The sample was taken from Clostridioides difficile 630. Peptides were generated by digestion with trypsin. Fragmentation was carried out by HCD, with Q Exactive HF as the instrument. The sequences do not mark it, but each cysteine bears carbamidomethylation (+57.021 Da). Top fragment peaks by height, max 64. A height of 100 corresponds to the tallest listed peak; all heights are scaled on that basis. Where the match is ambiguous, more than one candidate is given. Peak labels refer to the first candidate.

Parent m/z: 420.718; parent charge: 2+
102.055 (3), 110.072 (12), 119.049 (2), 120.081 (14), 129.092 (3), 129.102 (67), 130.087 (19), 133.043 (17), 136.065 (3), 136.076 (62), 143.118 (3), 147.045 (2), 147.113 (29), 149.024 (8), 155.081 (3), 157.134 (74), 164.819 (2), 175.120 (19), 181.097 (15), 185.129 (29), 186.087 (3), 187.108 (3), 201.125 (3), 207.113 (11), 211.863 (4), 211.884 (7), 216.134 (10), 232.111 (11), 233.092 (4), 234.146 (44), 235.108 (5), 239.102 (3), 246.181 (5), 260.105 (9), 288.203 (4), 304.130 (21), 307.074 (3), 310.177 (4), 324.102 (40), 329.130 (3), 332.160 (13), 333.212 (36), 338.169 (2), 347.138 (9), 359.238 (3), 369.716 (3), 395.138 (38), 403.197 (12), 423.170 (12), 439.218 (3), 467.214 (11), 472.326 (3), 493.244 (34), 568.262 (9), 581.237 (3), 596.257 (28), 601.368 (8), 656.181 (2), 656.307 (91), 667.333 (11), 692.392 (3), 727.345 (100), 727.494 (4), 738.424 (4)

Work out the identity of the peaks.
m/z 147.113: y1
m/z 234.146: y2
m/z 333.212: y3
m/z 493.244: y4
m/z 656.307: y5
m/z 727.345: y6
m/z 185.129: b2
m/z 129.102: y1-H2O
m/z 130.087: y1-NH3
m/z 216.134: y2-H2O
m/z 157.134: a2
m/z 187.108: int(VS)
m/z 207.113: int(AY-CO)
m/z 232.111: int(CV-CO)
m/z 235.108: int(AY)
m/z 260.105: int(CV)
m/z 324.102: int(YC)
m/z 329.130: int(CVS-H2O)
m/z 347.138: int(CVS)
m/z 395.138: int(AYC)
m/z 423.170: int(YCV)
m/z 133.043: Imm-C(cam)
m/z 136.076: Imm-Y

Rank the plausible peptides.
IAYCVSK (secure)
Looks chimeric with: TKYEHELALR [z=3] - y1 175.120, y2 288.203, y3 359.238, y4 472.326, y5 601.368, y6 738.424